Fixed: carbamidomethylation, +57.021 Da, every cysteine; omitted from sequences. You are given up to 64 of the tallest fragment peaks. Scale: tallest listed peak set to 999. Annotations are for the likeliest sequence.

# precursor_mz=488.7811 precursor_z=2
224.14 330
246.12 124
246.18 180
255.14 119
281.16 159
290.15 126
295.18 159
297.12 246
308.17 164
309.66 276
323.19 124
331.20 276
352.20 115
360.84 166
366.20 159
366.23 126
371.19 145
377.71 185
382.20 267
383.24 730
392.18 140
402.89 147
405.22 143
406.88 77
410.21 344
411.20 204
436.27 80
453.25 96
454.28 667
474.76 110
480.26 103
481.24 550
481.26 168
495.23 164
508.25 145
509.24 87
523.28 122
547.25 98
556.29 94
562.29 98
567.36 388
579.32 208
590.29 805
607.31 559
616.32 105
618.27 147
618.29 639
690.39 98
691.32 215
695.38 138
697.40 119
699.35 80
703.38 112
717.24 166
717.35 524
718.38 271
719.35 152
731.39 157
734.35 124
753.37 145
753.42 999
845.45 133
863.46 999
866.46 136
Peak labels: no assignments
ID: no reliable match

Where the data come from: Species: Rattus norvegicus. RIPA lysates of primary rat oligodendrocytes (4 days in vitro); anti-PAK1 immunoprecipitation on protein A/G magnetic beads; short SDS-PAGE, in-gel trypsin digestion, C18 StageTips; nanoElute C18 (Aurora 25 cm) on timsTOF Pro, DDA-PASEF. Recorded for this sample: material: primary oligodendrocyte culture cells; treatment: anti-PAK1 immunoprecipitation; time: 4 days in vitro; extract: PAK1 immunoprecipitate, in-gel trypsin digest. Proteolytic enzyme: trypsin. Instrument of acquisition: timsTOF Pro.